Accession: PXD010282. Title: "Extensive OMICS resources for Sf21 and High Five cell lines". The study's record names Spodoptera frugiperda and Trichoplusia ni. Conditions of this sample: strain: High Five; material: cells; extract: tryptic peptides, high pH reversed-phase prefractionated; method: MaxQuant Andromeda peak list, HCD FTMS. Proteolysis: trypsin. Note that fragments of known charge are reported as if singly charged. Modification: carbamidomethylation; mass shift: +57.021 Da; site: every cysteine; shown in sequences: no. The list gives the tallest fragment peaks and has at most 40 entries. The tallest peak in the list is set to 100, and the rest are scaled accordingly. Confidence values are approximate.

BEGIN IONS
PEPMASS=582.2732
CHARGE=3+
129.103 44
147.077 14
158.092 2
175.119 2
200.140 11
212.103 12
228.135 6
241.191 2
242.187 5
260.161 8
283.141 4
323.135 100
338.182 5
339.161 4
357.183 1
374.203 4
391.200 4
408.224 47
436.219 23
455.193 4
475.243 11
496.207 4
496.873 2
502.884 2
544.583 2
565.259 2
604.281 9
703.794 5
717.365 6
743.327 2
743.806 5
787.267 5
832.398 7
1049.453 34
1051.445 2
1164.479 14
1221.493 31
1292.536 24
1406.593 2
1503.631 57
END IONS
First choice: LKPNAGN[Deamidated]GCDLEHYR, 0.98
Mods: deamidation on N7
Monoisotopic mass: 1743.7999 Da
Precursor error: -1.2 ppm
Matched intensity: 46%
Bonds covered: 13 of 14
From protein: Nuclear migration protein nudC (LOC113494922, A0A7E5VLS0)
Position in protein: 157-171
Species: Trichoplusia ni
What each peak is: 158.09 is y1-17; 175.12 is y1; 212.10 is int(PN); 242.19 is b2; 283.14 is int(PNA); 338.18 is y2; 455.19 is int(PNAGN[Deamidated]); 475.24 is y3; 544.58 is y14^3; 604.28 is y4; 703.79 is y12^2; 717.37 is y5; 743.81 is y13-17^2; 832.40 is y6; 1049.45 is y8; 1164.48 is y9; 1221.49 is y10; 1292.54 is y11; 1406.59 is y12; 1503.63 is y13